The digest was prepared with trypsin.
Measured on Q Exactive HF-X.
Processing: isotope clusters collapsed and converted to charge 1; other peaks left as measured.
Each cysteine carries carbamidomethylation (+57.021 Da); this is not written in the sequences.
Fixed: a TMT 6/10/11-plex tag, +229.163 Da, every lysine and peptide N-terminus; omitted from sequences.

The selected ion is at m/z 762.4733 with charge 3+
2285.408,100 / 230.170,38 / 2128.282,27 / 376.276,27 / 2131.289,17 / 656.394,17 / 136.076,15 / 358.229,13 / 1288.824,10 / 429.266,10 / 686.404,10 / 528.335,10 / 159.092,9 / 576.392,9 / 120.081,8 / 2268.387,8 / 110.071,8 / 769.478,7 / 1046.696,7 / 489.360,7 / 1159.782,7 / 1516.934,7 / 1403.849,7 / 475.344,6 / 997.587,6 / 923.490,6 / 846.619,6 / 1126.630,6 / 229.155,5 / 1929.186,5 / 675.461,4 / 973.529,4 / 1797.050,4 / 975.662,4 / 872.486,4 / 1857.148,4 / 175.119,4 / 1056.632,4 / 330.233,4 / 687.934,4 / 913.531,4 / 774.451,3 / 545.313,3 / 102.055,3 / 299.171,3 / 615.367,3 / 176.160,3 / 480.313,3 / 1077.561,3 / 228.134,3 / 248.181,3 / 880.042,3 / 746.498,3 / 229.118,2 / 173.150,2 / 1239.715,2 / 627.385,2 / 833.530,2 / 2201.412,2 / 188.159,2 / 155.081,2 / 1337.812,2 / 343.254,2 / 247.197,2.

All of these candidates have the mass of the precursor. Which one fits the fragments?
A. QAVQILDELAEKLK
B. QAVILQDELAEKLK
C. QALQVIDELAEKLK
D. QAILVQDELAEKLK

QAVQILDELAEKLK, listed as A. Series b and y, matched ions: 19 for A, 16 for B, 17 for C and 15 for D.

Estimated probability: 99%
Interpreted peaks: 102.055 imm(E) | 230.170 tag ion | 299.171 AVQ internal | 330.233 a1+ | 358.229 b1+ | 376.276 y1+ | 429.266 b2+ | 489.360 y2+ | 528.335 b3+ | 656.394 b4+ | 769.478 b5+ | 846.619 y3+ | 975.662 y4+ | 997.587 b7+ | 1046.696 y5+ | 1126.630 b8+ | 1159.782 y6+ | 1239.715 b9+ | 1288.824 y7+ | 1403.849 y8+ | 1516.934 y9+ | 1797.050 b12+ | 1857.148 y12+ | 2285.408 p+